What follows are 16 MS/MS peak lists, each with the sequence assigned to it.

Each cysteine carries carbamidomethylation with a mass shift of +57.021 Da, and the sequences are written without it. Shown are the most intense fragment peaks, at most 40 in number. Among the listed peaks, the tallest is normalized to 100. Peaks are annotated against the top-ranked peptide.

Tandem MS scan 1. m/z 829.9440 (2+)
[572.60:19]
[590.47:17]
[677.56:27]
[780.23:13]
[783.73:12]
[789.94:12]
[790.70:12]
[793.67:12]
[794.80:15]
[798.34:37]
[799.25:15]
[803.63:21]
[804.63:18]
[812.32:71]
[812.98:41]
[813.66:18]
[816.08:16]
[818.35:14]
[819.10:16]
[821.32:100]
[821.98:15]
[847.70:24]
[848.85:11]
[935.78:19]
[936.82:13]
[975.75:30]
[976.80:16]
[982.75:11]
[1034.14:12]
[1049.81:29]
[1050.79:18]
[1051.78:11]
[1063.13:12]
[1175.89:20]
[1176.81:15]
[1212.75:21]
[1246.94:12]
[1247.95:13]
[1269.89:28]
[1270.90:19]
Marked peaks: 590.47 [y6]; 677.56 [y7]; 847.70 [y9]; 975.75 [y10]; 1175.89 [y12]; 1246.94 [y13]; 982.75 [b10]; 821.32 [precursor-H2O²⁺]; 848.85 [y9 iso1]; 976.80 [y10 iso1]; 1176.81 [y12 iso1]
Best hit: NGQIATVQGLSGTGSLR - 90%

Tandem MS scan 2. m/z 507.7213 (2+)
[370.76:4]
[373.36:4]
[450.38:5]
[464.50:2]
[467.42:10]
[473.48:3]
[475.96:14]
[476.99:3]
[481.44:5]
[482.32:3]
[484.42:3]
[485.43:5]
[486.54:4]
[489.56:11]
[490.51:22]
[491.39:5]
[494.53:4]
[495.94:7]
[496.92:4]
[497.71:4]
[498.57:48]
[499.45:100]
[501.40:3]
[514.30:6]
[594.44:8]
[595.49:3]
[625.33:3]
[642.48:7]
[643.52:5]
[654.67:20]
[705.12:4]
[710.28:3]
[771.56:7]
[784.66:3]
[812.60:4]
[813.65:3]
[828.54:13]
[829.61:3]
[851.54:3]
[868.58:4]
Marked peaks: 514.30 [y4]; 642.48 [y5]; 771.56 [y6]; 828.54 [y7]; 373.36 [b3]; 501.40 [b4]; 868.58 [b7]; 484.42 [b4-NH3]; 851.54 [b7-NH3]; 498.57 [precursor-H2O²⁺]; 829.61 [y7 iso1]
Best hit: WGEQGYM(+15.99)K - 99%

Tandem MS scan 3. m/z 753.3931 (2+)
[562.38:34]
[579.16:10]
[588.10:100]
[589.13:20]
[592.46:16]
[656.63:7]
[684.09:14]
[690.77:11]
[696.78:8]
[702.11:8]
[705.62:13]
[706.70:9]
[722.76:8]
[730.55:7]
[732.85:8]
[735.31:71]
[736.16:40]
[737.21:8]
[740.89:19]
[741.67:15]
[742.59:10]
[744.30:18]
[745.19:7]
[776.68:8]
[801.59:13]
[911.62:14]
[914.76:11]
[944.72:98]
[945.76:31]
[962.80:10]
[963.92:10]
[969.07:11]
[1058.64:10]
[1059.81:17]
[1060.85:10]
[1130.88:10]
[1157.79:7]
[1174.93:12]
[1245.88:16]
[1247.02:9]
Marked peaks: 592.46 [y5]; 705.62 [y6]; 776.68 [y7]; 944.72 [y9]; 1059.81 [y10]; 1130.88 [y11]; 1245.88 [y12]; 562.38 [b5]; 730.55 [b7]; 801.59 [b8]; 914.76 [b9]; 945.76 [y9 iso1]; 1060.85 [y10 iso1]; 1247.02 [y12 iso1]
Best hit: IFDADPAAIQAFAR - 99%

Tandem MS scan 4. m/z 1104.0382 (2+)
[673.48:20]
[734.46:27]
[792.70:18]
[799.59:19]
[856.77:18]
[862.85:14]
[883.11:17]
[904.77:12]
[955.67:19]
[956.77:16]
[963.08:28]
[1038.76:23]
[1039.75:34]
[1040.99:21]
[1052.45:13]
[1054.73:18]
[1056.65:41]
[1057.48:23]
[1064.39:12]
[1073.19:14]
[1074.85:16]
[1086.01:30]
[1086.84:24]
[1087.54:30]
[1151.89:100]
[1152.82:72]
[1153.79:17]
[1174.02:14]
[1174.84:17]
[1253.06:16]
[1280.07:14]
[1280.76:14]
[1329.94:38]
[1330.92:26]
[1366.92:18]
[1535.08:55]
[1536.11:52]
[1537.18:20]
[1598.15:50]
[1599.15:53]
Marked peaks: 792.70 [y7]; 955.67 [y8]; 1054.73 [y9]; 1151.89 [y10]; 1280.07 [y11]; 1366.92 [y12]; 1535.08 [y14]; 673.48 [b7]; 1056.65 [b11]; 1253.06 [b13]; 1038.76 [b11-H2O]; 1039.75 [b11-NH3]; 1057.48 [b11 iso1]; 1152.82 [y10 iso1]; 1536.11 [y14 iso1]
Best hit: VTGEATNPASQPVYNADIFGR - 90%

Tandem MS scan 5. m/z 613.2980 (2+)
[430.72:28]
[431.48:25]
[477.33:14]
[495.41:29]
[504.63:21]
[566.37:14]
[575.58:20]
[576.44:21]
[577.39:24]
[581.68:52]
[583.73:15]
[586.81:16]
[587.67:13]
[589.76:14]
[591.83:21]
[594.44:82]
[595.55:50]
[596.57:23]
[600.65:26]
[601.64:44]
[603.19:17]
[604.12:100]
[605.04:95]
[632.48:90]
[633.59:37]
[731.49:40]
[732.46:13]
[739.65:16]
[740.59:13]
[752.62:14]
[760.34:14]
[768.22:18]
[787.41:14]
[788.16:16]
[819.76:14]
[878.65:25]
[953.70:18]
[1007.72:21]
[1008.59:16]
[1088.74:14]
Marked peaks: 575.58 [y5]; 632.48 [y6]; 731.49 [y7]; 878.65 [y8]; 1007.72 [y9]; 504.63 [y9²⁺]; 495.41 [b4]; 594.44 [b5]; 752.62 [b7]; 477.33 [b4-H2O]; 576.44 [b5-H2O]; 604.12 [precursor-H2O²⁺]; 633.59 [y6 iso1]; 732.46 [y7 iso1]; 1008.59 [y9 iso1]
Best hit: SMEFVGTAVER - 99%

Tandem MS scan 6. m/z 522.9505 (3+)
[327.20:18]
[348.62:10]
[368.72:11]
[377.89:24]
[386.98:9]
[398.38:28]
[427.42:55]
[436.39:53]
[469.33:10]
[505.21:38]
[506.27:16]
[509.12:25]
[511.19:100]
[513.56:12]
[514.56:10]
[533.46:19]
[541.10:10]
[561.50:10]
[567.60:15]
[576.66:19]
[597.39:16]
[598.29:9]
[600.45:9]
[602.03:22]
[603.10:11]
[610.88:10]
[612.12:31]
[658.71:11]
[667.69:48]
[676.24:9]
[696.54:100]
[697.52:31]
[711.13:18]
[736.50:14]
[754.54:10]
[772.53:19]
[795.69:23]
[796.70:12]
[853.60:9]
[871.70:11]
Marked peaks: 533.46 [y5]; 696.54 [y6]; 795.69 [y7]; 541.10 [y10²⁺]; 576.66 [y11²⁺]; 612.12 [y12²⁺]; 676.24 [y14²⁺]; 600.45 [b7]; 772.53 [b9]; 386.98 [b9²⁺]; 871.70 [b10]; 436.39 [b10²⁺]; 561.50 [b12²⁺]; 610.88 [b13²⁺]; 667.69 [b14²⁺]; 327.20 [b4-H2O]; 469.33 [b6-H2O]; 427.42 [b10-H2O²⁺]; 509.12 [b11-H2O²⁺]; 602.03 [b13-H2O²⁺]; 658.71 [b14-H2O²⁺]; 398.38 [b5-H2O or y7²⁺]; 697.52 [y6 iso1]; 796.70 [y7 iso1]
Best hit: ESGAAALTAVYSVLSK - 99%

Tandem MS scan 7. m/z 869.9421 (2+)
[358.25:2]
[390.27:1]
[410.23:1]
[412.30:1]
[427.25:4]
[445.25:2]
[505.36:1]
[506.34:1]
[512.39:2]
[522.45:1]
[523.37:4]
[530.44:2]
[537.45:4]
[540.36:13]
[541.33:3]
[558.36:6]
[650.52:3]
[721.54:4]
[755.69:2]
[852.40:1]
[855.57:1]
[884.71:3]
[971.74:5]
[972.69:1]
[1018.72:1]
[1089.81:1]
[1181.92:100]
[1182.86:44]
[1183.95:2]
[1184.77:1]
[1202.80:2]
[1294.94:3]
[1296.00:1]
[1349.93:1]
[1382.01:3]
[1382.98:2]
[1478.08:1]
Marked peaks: 537.45 [y4]; 650.52 [y5]; 721.54 [y6]; 884.71 [y7]; 971.74 [y8]; 1181.92 [y10]; 1294.94 [y11]; 1382.01 [y12]; 558.36 [b5]; 855.57 [b8]; 1202.80 [b11]; 427.25 [b4-H2O]; 540.36 [b5-H2O]; 972.69 [y8 iso1]; 1182.86 [y10 iso1]; 1296.00 [y11 iso1]; 1382.98 [y12 iso1]
Best hit: NDQSIPLSYALFQSR - 99%

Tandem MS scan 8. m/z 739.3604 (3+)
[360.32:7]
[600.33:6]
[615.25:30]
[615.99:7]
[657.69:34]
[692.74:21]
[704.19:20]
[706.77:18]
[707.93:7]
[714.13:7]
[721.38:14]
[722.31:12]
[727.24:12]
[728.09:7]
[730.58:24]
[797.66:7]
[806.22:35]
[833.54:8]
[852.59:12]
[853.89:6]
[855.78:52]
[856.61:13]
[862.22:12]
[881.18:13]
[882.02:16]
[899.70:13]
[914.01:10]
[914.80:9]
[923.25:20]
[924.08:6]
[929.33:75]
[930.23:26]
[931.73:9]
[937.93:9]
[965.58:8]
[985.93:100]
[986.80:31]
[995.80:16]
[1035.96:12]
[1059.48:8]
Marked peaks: 806.22 [y13²⁺]; 855.78 [y14²⁺]; 929.33 [y15²⁺]; 985.93 [y16²⁺]; 657.69 [y16³⁺]; 1059.48 [y17²⁺]; 360.32 [b3]; 1035.96 [b17²⁺]
Best hit: VFLFVESSHDEEYRPAYK - 90%

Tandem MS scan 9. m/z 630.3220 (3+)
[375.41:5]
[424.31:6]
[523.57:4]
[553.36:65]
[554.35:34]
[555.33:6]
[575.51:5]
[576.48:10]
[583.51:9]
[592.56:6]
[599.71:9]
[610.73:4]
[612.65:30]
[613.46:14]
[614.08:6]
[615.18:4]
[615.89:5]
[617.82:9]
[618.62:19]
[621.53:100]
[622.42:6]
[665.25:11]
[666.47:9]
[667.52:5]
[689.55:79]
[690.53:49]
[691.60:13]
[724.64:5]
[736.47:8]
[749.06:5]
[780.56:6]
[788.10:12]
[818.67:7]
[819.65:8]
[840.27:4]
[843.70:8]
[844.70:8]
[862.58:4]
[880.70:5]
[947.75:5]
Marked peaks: 375.41 [y3]; 583.51 [y11²⁺]; 665.25 [y12²⁺]; 788.10 [y14²⁺]
Best hit: GGTVFVYGVLSSM(+15.99)EASIR - 90%

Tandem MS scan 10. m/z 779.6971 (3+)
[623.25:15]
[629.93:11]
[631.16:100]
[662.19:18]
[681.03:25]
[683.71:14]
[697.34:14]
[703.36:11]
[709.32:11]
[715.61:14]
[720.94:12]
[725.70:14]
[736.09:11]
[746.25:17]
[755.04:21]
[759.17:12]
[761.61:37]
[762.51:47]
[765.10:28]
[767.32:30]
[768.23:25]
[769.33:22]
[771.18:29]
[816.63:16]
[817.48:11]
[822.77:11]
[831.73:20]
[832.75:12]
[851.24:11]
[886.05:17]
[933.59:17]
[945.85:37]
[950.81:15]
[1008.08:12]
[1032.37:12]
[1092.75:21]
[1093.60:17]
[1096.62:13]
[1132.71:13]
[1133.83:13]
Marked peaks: 715.61 [y6]; 816.63 [y7]; 1092.75 [y9]; 767.32 [y14²⁺]; 831.73 [y15²⁺]; 945.85 [y17²⁺]; 933.59 [b9]; 1132.71 [b11]; 761.61 [b14²⁺]; 950.81 [b17²⁺]; 1032.37 [b18²⁺]; 817.48 [y7 iso1]; 1093.60 [y9 iso1]
Best hit: GFENEVEGAQALFETNYYGAK - 90%

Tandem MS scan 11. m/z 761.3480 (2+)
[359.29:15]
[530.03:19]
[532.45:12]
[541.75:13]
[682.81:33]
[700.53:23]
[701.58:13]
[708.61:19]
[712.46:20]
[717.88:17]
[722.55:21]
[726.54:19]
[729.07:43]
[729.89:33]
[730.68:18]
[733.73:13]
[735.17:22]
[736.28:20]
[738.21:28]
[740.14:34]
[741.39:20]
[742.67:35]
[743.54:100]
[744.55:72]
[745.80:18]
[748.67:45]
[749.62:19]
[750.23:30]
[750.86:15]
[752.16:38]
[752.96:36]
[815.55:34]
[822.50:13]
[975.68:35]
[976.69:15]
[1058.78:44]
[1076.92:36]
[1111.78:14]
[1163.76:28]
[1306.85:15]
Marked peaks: 532.45 [y5]; 700.53 [y7]; 815.55 [y8]; 975.68 [y9]; 1076.92 [y10]; 1163.76 [y11]; 682.81 [y13²⁺]; 359.29 [b4]; 822.50 [b8]; 530.03 [y10-H2O²⁺]; 752.16 [precursor-H2O²⁺]; 701.58 [y7 iso1]; 976.69 [y9 iso1]
Best hit: ASEASTCDPASLNAK - 99%

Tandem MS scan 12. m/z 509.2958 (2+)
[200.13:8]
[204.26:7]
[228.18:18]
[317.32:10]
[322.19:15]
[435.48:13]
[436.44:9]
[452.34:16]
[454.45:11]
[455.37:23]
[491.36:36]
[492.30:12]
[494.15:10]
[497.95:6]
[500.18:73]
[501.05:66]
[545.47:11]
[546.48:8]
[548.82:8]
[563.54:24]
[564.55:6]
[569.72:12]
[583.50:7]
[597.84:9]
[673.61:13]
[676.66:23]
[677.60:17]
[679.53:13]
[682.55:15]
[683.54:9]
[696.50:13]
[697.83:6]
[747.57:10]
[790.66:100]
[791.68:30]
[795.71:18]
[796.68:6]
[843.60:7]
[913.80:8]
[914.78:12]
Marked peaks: 322.19 [y2]; 435.48 [y3]; 563.54 [y4]; 676.66 [y5]; 790.66 [y6]; 452.34 [y7²⁺]; 228.18 [b2]; 455.37 [b4]; 583.50 [b5]; 696.50 [b6]; 843.60 [b7]; 679.53 [b6-NH3]; 200.13 [a2]; 500.18 [precursor-H2O²⁺]; 564.55 [y4 iso1]; 791.68 [y6 iso1]
Best hit: NLNIQIFR - 99%

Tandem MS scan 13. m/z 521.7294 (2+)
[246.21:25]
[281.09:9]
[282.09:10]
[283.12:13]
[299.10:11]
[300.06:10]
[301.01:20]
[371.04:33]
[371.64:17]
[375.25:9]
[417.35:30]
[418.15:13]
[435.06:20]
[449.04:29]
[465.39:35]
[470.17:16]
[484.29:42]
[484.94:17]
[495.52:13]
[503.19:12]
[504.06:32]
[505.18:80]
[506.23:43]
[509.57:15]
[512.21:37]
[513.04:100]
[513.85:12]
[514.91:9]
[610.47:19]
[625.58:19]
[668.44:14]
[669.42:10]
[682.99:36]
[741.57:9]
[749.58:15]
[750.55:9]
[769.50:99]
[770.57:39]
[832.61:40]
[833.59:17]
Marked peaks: 505.18 [y5]; 668.44 [y6]; 769.50 [y7]; 375.25 [b3]; 246.21 [a2]; 513.04 [precursor-H2O²⁺]; 770.57 [y7 iso1]
Best hit: CITYGEDGK - 90%

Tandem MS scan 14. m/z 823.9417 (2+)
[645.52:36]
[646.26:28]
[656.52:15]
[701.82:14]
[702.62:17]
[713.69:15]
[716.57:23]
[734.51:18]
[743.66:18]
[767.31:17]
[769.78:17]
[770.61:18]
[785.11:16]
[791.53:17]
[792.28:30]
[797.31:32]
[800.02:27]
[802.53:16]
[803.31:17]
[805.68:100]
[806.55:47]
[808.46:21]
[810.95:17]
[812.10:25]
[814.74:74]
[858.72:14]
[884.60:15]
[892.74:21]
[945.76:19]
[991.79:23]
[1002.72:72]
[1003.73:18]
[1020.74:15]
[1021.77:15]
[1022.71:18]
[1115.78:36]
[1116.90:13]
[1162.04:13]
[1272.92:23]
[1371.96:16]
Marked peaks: 656.52 [y6]; 743.66 [y7]; 858.72 [y8]; 945.76 [y9]; 1002.72 [y10]; 1115.78 [y11]; 645.52 [b6]; 702.62 [b7]; 991.79 [b10]; 1272.92 [b13]; 1371.96 [b14]; 814.74 [precursor-H2O²⁺]; 1003.73 [y10 iso1]; 1116.90 [y11 iso1]
Best hit: SAM(+15.99)LILGSDSPAIVEK - 98%

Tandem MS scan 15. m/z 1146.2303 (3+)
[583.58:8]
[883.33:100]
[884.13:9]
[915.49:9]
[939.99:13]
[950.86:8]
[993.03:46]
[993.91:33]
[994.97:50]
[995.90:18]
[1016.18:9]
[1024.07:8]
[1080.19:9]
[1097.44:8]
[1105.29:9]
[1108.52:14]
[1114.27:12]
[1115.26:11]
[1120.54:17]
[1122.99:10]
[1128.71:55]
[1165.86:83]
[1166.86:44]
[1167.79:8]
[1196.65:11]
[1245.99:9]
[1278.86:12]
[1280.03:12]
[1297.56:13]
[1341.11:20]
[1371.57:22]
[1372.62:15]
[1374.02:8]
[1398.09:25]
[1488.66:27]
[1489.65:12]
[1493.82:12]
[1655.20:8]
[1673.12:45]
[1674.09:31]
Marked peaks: 1165.86 [y10]; 583.58 [y10²⁺]; 1278.86 [y11]; 883.33 [y15²⁺]; 1297.56 [y23²⁺]; 1341.11 [y24²⁺]; 1245.99 [b12]; 1673.12 [b16]; 1080.19 [b20²⁺]; 1655.20 [b16-H2O]; 1166.86 [y10 iso1]; 1674.09 [b16 iso1]
Best hit: TTEQAILSDSAQQDALPM(+15.99)EILPSGEFQPLYK - 90%

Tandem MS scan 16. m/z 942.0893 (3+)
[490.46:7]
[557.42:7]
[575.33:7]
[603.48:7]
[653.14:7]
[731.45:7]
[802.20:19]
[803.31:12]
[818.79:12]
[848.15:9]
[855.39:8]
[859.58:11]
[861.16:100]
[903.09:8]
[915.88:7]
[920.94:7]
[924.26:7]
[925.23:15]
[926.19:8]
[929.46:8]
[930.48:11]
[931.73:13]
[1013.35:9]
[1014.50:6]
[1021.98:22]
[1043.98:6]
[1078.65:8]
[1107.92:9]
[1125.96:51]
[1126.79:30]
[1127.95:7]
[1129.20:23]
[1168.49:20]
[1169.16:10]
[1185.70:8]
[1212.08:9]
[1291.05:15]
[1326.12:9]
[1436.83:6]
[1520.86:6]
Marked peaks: 490.46 [y4]; 603.48 [y5]; 818.79 [y7]; 931.73 [y8]; 653.14 [y11²⁺]; 802.20 [y14²⁺]; 859.58 [y15²⁺]; 1013.35 [y17²⁺]; 1125.96 [y19²⁺]; 575.33 [b5]; 1107.92 [b9]; 1520.86 [b13]; 1168.49 [b20²⁺]; 557.42 [b5-H2O]; 930.48 [b8-NH3 or y16-H2O²⁺]
Best hit: DDGTWPQFCDPSNPFELSQISDLR - 90%

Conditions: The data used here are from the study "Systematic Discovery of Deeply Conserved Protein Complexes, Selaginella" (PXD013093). The sample was taken from Selaginella moellendorffii. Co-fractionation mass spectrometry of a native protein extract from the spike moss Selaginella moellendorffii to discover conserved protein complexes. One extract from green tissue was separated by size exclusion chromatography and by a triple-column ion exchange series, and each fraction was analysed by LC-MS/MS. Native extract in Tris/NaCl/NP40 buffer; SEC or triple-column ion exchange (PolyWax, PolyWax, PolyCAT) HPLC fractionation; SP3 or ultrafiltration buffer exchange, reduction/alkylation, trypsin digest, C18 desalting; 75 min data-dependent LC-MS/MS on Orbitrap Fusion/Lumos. The digestion used trypsin. Which instrument? Orbitrap Fusion Lumos. Fragment tolerance: 0.5 m/z.